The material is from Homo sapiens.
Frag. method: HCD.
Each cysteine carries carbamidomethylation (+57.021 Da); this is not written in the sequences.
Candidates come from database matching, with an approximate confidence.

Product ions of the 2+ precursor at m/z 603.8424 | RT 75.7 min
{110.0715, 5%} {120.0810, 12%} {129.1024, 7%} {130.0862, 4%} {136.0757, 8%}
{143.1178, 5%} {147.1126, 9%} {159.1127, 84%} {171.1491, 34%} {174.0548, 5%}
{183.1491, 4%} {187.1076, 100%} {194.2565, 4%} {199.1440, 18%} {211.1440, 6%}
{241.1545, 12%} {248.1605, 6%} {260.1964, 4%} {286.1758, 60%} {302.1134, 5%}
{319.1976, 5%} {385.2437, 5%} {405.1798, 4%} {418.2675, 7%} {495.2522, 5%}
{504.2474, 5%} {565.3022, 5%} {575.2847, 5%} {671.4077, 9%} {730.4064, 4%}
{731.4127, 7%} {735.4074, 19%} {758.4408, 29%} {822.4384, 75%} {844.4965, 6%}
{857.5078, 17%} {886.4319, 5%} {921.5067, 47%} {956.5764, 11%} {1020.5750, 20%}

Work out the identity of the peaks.
147.1126: y1 +K, 248.1605: y2 +T, 319.1976: y3 +A, 418.2675: y4 +V, 565.3022: y5 +M[Oxidation], 735.4074: y7 +GL, 822.4384: y8 +S, 921.5067: y9 +V, 1020.5750: y10 +V, 187.1076: b2 +SV, 286.1758: b3 +V, 385.2437: b4 +V, 129.1024: y1-H2O, 130.0862: y1-NH3, 671.4077: y7-CH4SO, 758.4408: y8-CH4SO, 857.5078: y9-CH4SO, 956.5764: y10-CH4SO, 159.1127: a2, 171.1491: internal VV-CO, 199.1440: internal VV, 405.1798: internal SGLM[Oxidation]

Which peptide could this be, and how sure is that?
1) SVVVSGLM[Oxidation]VATK (almost certain)

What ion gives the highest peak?
The peak at m/z 187.1076 is assigned to b2, which represents the first 2 residues (SV), charge 1+.

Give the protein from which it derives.
Fibronectin (FN1, P02751), residues 1867 to 1878.

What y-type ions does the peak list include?
y1, y2, y3, y4, y5, y7, y8, y9 and y10.